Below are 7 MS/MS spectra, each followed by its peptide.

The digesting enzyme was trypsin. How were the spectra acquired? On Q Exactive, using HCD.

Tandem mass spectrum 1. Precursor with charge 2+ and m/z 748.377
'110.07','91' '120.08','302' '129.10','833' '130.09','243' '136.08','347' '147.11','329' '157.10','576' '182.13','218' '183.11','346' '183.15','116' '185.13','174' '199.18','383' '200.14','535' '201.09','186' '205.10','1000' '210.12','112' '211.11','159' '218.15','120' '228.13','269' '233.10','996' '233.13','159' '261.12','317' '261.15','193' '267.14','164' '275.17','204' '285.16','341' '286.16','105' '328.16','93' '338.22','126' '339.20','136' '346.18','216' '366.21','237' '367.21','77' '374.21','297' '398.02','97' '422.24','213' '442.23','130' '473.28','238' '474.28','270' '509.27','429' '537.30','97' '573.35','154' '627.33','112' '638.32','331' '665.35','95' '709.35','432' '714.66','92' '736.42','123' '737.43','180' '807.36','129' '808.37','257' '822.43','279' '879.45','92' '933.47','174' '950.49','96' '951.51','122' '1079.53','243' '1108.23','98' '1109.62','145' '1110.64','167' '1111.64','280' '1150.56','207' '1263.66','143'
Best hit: TMLAEQLAESFGAK - confident
Modified residues: none | Cleavages seen: 12 of 13
Labelled peaks:
'110.07','91' [unassigned] '120.08','302' [imm. F] '129.10','833' [y1-H2O] '130.09','243' [y1-NH3] '136.08','347' [unassigned] '147.11','329' [y1] '157.10','576' [unassigned] '182.13','218' [unassigned] '183.11','346' [unassigned] '183.15','116' [unassigned] '185.13','174' [unassigned] '199.18','383' [unassigned] '200.14','535' [y2-H2O] '201.09','186' [unassigned] '205.10','1000' [a2] '210.12','112' [unassigned] '211.11','159' [unassigned] '218.15','120' [y2] '228.13','269' [unassigned] '233.10','996' [b2] '233.13','159' [unassigned] '261.12','317' [unassigned] '261.15','193' [unassigned] '267.14','164' [unassigned] '275.17','204' [y3] '285.16','341' [unassigned] '286.16','105' [unassigned] '328.16','93' [b3-H2O] '338.22','126' [unassigned] '339.20','136' [unassigned] '346.18','216' [b3] '366.21','237' [unassigned] '367.21','77' [unassigned] '374.21','297' [unassigned] '398.02','97' [unassigned] '422.24','213' [y4] '442.23','130' [int LAEQ] '473.28','238' [unassigned] '474.28','270' [unassigned] '509.27','429' [y5] '537.30','97' [unassigned] '573.35','154' [unassigned] '627.33','112' [unassigned] '638.32','331' [y6] '665.35','95' [unassigned] '709.35','432' [y7] '714.66','92' [unassigned] '736.42','123' [unassigned] '737.43','180' [unassigned] '807.36','129' [unassigned] '808.37','257' [unassigned] '822.43','279' [y8] '879.45','92' [unassigned] '933.47','174' [y9-NH3] '950.49','96' [y9] '951.51','122' [unassigned] '1079.53','243' [y10] '1108.23','98' [unassigned] '1109.62','145' [unassigned] '1110.64','167' [unassigned] '1111.64','280' [unassigned] '1150.56','207' [y11] '1263.66','143' [y12]

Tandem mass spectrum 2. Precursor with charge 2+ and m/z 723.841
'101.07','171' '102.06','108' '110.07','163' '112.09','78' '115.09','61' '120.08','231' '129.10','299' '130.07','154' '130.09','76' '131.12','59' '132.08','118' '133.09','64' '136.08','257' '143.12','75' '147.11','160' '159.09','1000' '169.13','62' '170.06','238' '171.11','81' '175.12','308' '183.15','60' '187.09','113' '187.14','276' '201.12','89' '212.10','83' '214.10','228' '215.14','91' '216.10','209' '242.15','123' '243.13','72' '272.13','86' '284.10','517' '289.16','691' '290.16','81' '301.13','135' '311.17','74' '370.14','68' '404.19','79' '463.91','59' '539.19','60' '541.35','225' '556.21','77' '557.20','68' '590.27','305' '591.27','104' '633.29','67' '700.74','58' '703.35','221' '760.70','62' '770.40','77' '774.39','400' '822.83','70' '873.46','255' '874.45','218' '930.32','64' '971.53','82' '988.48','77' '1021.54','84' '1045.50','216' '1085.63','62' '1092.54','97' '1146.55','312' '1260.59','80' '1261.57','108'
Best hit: WNTGDVAIWDNR - confident
Modified residues: none | Cleavages seen: 11 of 11
Labelled peaks:
'101.07','171' [unassigned] '102.06','108' [unassigned] '110.07','163' [unassigned] '112.09','78' [imm. R-NH3] '115.09','61' [unassigned] '120.08','231' [unassigned] '129.10','299' [unassigned] '130.07','154' [unassigned] '130.09','76' [unassigned] '131.12','59' [unassigned] '132.08','118' [unassigned] '133.09','64' [unassigned] '136.08','257' [unassigned] '143.12','75' [int VA-CO] '147.11','160' [unassigned] '159.09','1000' [imm. W] '169.13','62' [unassigned] '170.06','238' [unassigned] '171.11','81' [int VA] '175.12','308' [y1] '183.15','60' [unassigned] '187.09','113' [unassigned] '187.14','276' [unassigned] '201.12','89' [unassigned] '212.10','83' [unassigned] '214.10','228' [unassigned] '215.14','91' [unassigned] '216.10','209' [int NT] '242.15','123' [unassigned] '243.13','72' [unassigned] '272.13','86' [y2-NH3] '284.10','517' [b2-NH3] '289.16','691' [y2] '290.16','81' [unassigned] '301.13','135' [b2] '311.17','74' [unassigned] '370.14','68' [unassigned] '404.19','79' [y3] '463.91','59' [unassigned] '539.19','60' [unassigned] '541.35','225' [unassigned] '556.21','77' [b5-H2O] '557.20','68' [b5-NH3] '590.27','305' [y4] '591.27','104' [unassigned] '633.29','67' [unassigned] '700.74','58' [unassigned] '703.35','221' [y5] '760.70','62' [unassigned] '770.40','77' [unassigned] '774.39','400' [y6] '822.83','70' [unassigned] '873.46','255' [y7] '874.45','218' [unassigned] '930.32','64' [unassigned] '971.53','82' [unassigned] '988.48','77' [y8] '1021.54','84' [unassigned] '1045.50','216' [y9] '1085.63','62' [unassigned] '1092.54','97' [unassigned] '1146.55','312' [y10] '1260.59','80' [y11] '1261.57','108' [unassigned]

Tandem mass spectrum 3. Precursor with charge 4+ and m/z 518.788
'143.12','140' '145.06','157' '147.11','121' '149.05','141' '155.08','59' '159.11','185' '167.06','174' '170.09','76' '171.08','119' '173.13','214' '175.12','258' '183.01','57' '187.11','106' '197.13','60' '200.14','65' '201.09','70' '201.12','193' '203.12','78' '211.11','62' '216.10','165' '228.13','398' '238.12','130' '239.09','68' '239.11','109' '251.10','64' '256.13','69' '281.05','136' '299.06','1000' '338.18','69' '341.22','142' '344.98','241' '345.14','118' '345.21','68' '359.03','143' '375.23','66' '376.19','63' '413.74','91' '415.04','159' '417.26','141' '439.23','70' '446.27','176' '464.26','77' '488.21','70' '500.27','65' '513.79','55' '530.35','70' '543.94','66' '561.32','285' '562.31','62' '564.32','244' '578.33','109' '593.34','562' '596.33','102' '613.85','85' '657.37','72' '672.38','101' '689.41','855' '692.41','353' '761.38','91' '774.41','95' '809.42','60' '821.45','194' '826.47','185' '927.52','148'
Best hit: VQLPGTYSVTVTHPAAFRK - confident
Modified residues: none | Cleavages seen: 11 of 18
Labelled peaks:
'143.12','140' [unassigned] '145.06','157' [unassigned] '147.11','121' [y1] '149.05','141' [unassigned] '155.08','59' [unassigned] '159.11','185' [unassigned] '167.06','174' [unassigned] '170.09','76' [unassigned] '171.08','119' [unassigned] '173.13','214' [unassigned] '175.12','258' [unassigned] '183.01','57' [unassigned] '187.11','106' [unassigned] '197.13','60' [unassigned] '200.14','65' [a2] '201.09','70' [unassigned] '201.12','193' [unassigned] '203.12','78' [unassigned] '211.11','62' [b2-NH3] '216.10','165' [unassigned] '228.13','398' [b2] '238.12','130' [int PGT-H2O] '239.09','68' [unassigned] '239.11','109' [unassigned] '251.10','64' [unassigned] '256.13','69' [int PGT] '281.05','136' [unassigned] '299.06','1000' [unassigned] '338.18','69' [int VTH] '341.22','142' [b3] '344.98','241' [unassigned] '345.14','118' [unassigned] '345.21','68' [y6^2] '359.03','143' [unassigned] '375.23','66' [unassigned] '376.19','63' [unassigned] '413.74','91' [y7^2] '415.04','159' [unassigned] '417.26','141' [unassigned] '439.23','70' [int TVTH] '446.27','176' [unassigned] '464.26','77' [y8^2] '488.21','70' [unassigned] '500.27','65' [unassigned] '513.79','55' [y9^2] '530.35','70' [unassigned] '543.94','66' [unassigned] '561.32','285' [unassigned] '562.31','62' [unassigned] '564.32','244' [y10^2] '578.33','109' [b6-H2O] '593.34','562' [unassigned] '596.33','102' [b6] '613.85','85' [y11^2] '657.37','72' [y12^2] '672.38','101' [y6-NH3] '689.41','855' [y6] '692.41','353' [unassigned] '761.38','91' [unassigned] '774.41','95' [unassigned] '809.42','60' [y15-NH3^2] '821.45','194' [unassigned] '826.47','185' [y7] '927.52','148' [y8]

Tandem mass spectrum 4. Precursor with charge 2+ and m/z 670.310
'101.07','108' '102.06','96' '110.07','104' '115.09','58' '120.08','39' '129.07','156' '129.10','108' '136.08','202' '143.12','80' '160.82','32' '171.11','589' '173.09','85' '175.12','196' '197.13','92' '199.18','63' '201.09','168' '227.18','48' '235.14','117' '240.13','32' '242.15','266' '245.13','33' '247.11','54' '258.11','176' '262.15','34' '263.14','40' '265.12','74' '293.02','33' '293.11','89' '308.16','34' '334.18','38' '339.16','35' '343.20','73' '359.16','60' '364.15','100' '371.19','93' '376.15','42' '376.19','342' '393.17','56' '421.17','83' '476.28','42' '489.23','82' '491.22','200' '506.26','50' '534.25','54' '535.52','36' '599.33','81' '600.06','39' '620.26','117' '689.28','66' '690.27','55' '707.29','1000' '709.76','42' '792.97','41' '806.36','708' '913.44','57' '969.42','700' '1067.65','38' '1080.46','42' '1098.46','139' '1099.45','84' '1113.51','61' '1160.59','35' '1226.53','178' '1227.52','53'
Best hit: LGAEYVSEDNSR - confident
Modified residues: none | Cleavages seen: 11 of 11
Labelled peaks:
'101.07','108' [int GA-CO] '102.06','96' [imm. E] '110.07','104' [unassigned] '115.09','58' [unassigned] '120.08','39' [unassigned] '129.07','156' [int GA] '129.10','108' [unassigned] '136.08','202' [imm. Y] '143.12','80' [a2] '160.82','32' [unassigned] '171.11','589' [b2] '173.09','85' [int AE-CO] '175.12','196' [y1] '197.13','92' [unassigned] '199.18','63' [unassigned] '201.09','168' [int AE] '227.18','48' [unassigned] '235.14','117' [int YV-CO] '240.13','32' [unassigned] '242.15','266' [b3] '245.13','33' [y2-NH3] '247.11','54' [unassigned] '258.11','176' [int GAE] '262.15','34' [y2] '263.14','40' [int YV] '265.12','74' [int EY-CO] '293.02','33' [unassigned] '293.11','89' [int EY] '308.16','34' [unassigned] '334.18','38' [unassigned] '339.16','35' [unassigned] '343.20','73' [a4] '359.16','60' [y3-NH3] '364.15','100' [int AEY] '371.19','93' [b4] '376.15','42' [unassigned] '376.19','342' [y3] '393.17','56' [unassigned] '421.17','83' [int GAEY] '476.28','42' [unassigned] '489.23','82' [unassigned] '491.22','200' [y4] '506.26','50' [a5] '534.25','54' [b5] '535.52','36' [unassigned] '599.33','81' [unassigned] '600.06','39' [unassigned] '620.26','117' [y5] '689.28','66' [y6-H2O] '690.27','55' [y6-NH3] '707.29','1000' [y6] '709.76','42' [unassigned] '792.97','41' [unassigned] '806.36','708' [y7] '913.44','57' [unassigned] '969.42','700' [y8] '1067.65','38' [unassigned] '1080.46','42' [y9-H2O] '1098.46','139' [y9] '1099.45','84' [unassigned] '1113.51','61' [unassigned] '1160.59','35' [unassigned] '1226.53','178' [y11] '1227.52','53' [unassigned]

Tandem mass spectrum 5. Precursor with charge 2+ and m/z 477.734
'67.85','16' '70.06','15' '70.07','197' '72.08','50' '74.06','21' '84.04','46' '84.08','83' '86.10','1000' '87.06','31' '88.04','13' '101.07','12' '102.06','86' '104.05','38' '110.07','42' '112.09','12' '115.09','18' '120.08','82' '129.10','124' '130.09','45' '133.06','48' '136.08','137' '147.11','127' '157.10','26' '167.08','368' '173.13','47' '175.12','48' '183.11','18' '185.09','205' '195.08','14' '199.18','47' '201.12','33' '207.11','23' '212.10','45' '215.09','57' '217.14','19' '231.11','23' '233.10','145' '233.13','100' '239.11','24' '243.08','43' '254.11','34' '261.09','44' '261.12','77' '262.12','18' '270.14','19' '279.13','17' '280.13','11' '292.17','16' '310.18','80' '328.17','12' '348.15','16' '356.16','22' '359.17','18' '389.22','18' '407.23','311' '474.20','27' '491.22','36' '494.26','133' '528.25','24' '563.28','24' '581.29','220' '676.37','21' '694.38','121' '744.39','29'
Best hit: EMLSSPYK - confident
Modified residues: none | Cleavages seen: 6 of 7
Labelled peaks:
'67.85','16' [unassigned] '70.06','15' [unassigned] '70.07','197' [imm. P] '72.08','50' [unassigned] '74.06','21' [unassigned] '84.04','46' [imm. E-H2O] '84.08','83' [imm. K-NH3] '86.10','1000' [imm. L/I] '87.06','31' [unassigned] '88.04','13' [unassigned] '101.07','12' [unassigned] '102.06','86' [a1] '104.05','38' [imm. M] '110.07','42' [unassigned] '112.09','12' [unassigned] '115.09','18' [unassigned] '120.08','82' [unassigned] '129.10','124' [y1-H2O] '130.09','45' [y1-NH3] '133.06','48' [unassigned] '136.08','137' [imm. Y] '147.11','127' [y1] '157.10','26' [int SP-CO] '167.08','368' [int SP-H2O] '173.13','47' [int LS-CO] '175.12','48' [unassigned] '183.11','18' [int LS-H2O] '185.09','205' [int SP] '195.08','14' [unassigned] '199.18','47' [unassigned] '201.12','33' [int LS] '207.11','23' [unassigned] '212.10','45' [unassigned] '215.09','57' [unassigned] '217.14','19' [unassigned] '231.11','23' [unassigned] '233.10','145' [a2] '233.13','100' [int PY-CO] '239.11','24' [unassigned] '243.08','43' [b2-H2O] '254.11','34' [unassigned] '261.09','44' [b2] '261.12','77' [int PY] '262.12','18' [unassigned] '270.14','19' [unassigned] '279.13','17' [unassigned] '280.13','11' [unassigned] '292.17','16' [y2-H2O] '310.18','80' [y2] '328.17','12' [unassigned] '348.15','16' [int SPY] '356.16','22' [b3-H2O] '359.17','18' [unassigned] '389.22','18' [y3-H2O] '407.23','311' [y3] '474.20','27' [unassigned] '491.22','36' [unassigned] '494.26','133' [y4] '528.25','24' [unassigned] '563.28','24' [y5-H2O] '581.29','220' [y5] '676.37','21' [y6-H2O] '694.38','121' [y6] '744.39','29' [unassigned]

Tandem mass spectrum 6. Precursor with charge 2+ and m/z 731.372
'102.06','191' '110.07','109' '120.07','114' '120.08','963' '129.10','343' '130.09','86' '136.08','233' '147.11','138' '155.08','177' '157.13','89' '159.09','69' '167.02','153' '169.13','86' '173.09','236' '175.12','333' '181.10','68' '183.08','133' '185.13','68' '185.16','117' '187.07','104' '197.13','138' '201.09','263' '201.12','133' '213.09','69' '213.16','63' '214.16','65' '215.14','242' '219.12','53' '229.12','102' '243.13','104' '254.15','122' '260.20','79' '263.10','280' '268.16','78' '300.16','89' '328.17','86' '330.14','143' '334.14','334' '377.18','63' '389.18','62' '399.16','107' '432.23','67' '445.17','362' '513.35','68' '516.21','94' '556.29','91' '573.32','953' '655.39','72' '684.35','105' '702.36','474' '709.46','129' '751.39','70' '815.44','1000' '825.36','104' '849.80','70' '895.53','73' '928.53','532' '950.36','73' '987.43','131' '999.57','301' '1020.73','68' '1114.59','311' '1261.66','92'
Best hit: EAFDALIEPMVAR - confident
Modified residues: none | Cleavages seen: 8 of 12
Labelled peaks:
'102.06','191' [a1] '110.07','109' [unassigned] '120.07','114' [unassigned] '120.08','963' [imm. F] '129.10','343' [unassigned] '130.09','86' [unassigned] '136.08','233' [unassigned] '147.11','138' [unassigned] '155.08','177' [unassigned] '157.13','89' [int AL-CO] '159.09','69' [unassigned] '167.02','153' [unassigned] '169.13','86' [unassigned] '173.09','236' [a2] '175.12','333' [y1] '181.10','68' [unassigned] '183.08','133' [b2-H2O] '185.13','68' [int AL] '185.16','117' [unassigned] '187.07','104' [int DA] '197.13','138' [unassigned] '201.09','263' [b2] '201.12','133' [unassigned] '213.09','69' [unassigned] '213.16','63' [unassigned] '214.16','65' [unassigned] '215.14','242' [int IE-CO] '219.12','53' [unassigned] '229.12','102' [unassigned] '243.13','104' [int IE] '254.15','122' [unassigned] '260.20','79' [unassigned] '263.10','280' [int FD] '268.16','78' [unassigned] '300.16','89' [int DAL] '328.17','86' [int PMV] '330.14','143' [b3-H2O] '334.14','334' [int AFD] '377.18','63' [unassigned] '389.18','62' [unassigned] '399.16','107' [unassigned] '432.23','67' [unassigned] '445.17','362' [b4-H2O] '513.35','68' [unassigned] '516.21','94' [b5-H2O] '556.29','91' [y5-NH3] '573.32','953' [y5] '655.39','72' [unassigned] '684.35','105' [y6-H2O] '702.36','474' [y6] '709.46','129' [unassigned] '751.39','70' [unassigned] '815.44','1000' [y7] '825.36','104' [unassigned] '849.80','70' [unassigned] '895.53','73' [unassigned] '928.53','532' [y8] '950.36','73' [unassigned] '987.43','131' [unassigned] '999.57','301' [y9] '1020.73','68' [unassigned] '1114.59','311' [y10] '1261.66','92' [y11]

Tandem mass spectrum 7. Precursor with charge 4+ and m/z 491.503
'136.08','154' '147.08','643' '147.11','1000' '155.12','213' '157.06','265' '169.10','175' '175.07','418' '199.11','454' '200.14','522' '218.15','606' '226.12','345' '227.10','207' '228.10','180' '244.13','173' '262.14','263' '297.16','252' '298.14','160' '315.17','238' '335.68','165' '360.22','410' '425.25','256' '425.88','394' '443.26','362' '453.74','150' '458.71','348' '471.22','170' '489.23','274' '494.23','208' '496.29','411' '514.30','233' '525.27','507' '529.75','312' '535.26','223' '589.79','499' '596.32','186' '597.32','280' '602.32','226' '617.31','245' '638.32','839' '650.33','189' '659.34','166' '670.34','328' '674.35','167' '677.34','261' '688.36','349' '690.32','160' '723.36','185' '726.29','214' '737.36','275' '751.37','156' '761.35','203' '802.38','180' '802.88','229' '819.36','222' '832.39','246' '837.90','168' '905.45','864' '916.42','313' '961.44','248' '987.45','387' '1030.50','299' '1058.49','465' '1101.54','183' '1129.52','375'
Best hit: SSAKDKAPEAYRPSDAAAK - confident
Modified residues: none | Cleavages seen: 10 of 18
Labelled peaks:
'136.08','154' [imm. Y] '147.08','643' [a2] '147.11','1000' [y1] '155.12','213' [unassigned] '157.06','265' [b2-H2O] '169.10','175' [int AP] '175.07','418' [b2] '199.11','454' [int PE-CO] '200.14','522' [y2-H2O] '218.15','606' [y2] '226.12','345' [unassigned] '227.10','207' [int PE] '228.10','180' [b3-H2O] '244.13','173' [int KD] '262.14','263' [unassigned] '297.16','252' [unassigned] '298.14','160' [int APE] '315.17','238' [int AKD] '335.68','165' [b7-H2O^2] '360.22','410' [y4] '425.25','256' [unassigned] '425.88','394' [y12^3] '443.26','362' [int AKDK] '453.74','150' [unassigned] '458.71','348' [unassigned] '471.22','170' [b5-H2O] '489.23','274' [b5] '494.23','208' [unassigned] '496.29','411' [unassigned] '514.30','233' [unassigned] '525.27','507' [y10^2] '529.75','312' [unassigned] '535.26','223' [b15^3] '589.79','499' [y11^2] '596.32','186' [unassigned] '597.32','280' [unassigned] '602.32','226' [unassigned] '617.31','245' [unassigned] '638.32','839' [y12^2] '650.33','189' [unassigned] '659.34','166' [y7] '670.34','328' [b7-H2O] '674.35','167' [unassigned] '677.34','261' [unassigned] '688.36','349' [b7] '690.32','160' [unassigned] '723.36','185' [unassigned] '726.29','214' [unassigned] '737.36','275' [unassigned] '751.37','156' [unassigned] '761.35','203' [unassigned] '802.38','180' [b15^2] '802.88','229' [b15^2+i] '819.36','222' [unassigned] '832.39','246' [unassigned] '837.90','168' [b16^2] '905.45','864' [unassigned] '916.42','313' [unassigned] '961.44','248' [unassigned] '987.45','387' [unassigned] '1030.50','299' [unassigned] '1058.49','465' [unassigned] '1101.54','183' [unassigned] '1129.52','375' [unassigned]